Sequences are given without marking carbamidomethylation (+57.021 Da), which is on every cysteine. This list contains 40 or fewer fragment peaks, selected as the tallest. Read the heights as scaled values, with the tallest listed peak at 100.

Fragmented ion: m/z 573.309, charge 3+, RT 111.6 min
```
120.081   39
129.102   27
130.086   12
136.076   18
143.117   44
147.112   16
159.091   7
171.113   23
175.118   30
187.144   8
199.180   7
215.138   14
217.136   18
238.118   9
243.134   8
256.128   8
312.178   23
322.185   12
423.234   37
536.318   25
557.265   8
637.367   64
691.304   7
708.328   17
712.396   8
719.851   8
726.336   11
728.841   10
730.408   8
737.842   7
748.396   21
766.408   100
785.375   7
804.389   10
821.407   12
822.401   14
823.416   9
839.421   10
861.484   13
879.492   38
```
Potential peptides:
* AVNGEGPTLIETLTFR	99%
PTMs: none
Chemical formula: C76H124N20O25
Matched intensity: 73%
Cleavages seen: 9 of 15
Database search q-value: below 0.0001
Protein match: Pyruvate dehydrogenase E1 component subunit alpha (BATR1942_05060, A0ABN3Z841)
Position in protein: 255-270
Species: Bacillus atrophaeus
Peak assignments:
```
120.081   39 <imm F>
129.102   27 <none>
130.086   12 <none>
136.076   18 <none>
143.117   44 <a2>
147.112   16 <none>
159.091   7 <none>
171.113   23 <b2>
175.118   30 <y1>
187.144   8 <int(TL-CO)>
199.180   7 <none>
215.138   14 <int(TL)>
217.136   18 <none>
238.118   9 <int(GPT-H2O)>
243.134   8 <int(IE)>
256.128   8 <int(GPT)>
312.178   23 <none>
322.185   12 <y2>
423.234   37 <y3>
536.318   25 <y4>
557.265   8 <none>
637.367   64 <y5>
691.304   7 <none>
708.328   17 <b8-H2O>
712.396   8 <none>
719.851   8 <none>
726.336   11 <b8>
728.841   10 <none>
730.408   8 <none>
737.842   7 <none>
748.396   21 <y6-H2O>
766.408   100 <y6>
785.375   7 <none>
804.389   10 <none>
821.407   12 <b9-H2O>
822.401   14 <b9-NH3>
823.416   9 <none>
839.421   10 <b9>
861.484   13 <y7-H2O>
879.492   38 <y7>
```

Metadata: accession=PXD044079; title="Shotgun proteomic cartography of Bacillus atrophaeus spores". The sample derives from Bacillus atrophaeus ATCC 9372. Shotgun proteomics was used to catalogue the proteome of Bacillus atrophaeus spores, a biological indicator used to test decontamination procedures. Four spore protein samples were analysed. Spore proteins briefly migrated on SDS-PAGE, excised as a single band, trypsin digested, and analysed by LC-MS/MS on a Q Exactive HF. The sample: strain: ATCC 9372; material: spores; extract: SDS-PAGE single band, trypsin digest. The digest was prepared with trypsin. The measurements were made on Q Exactive HF.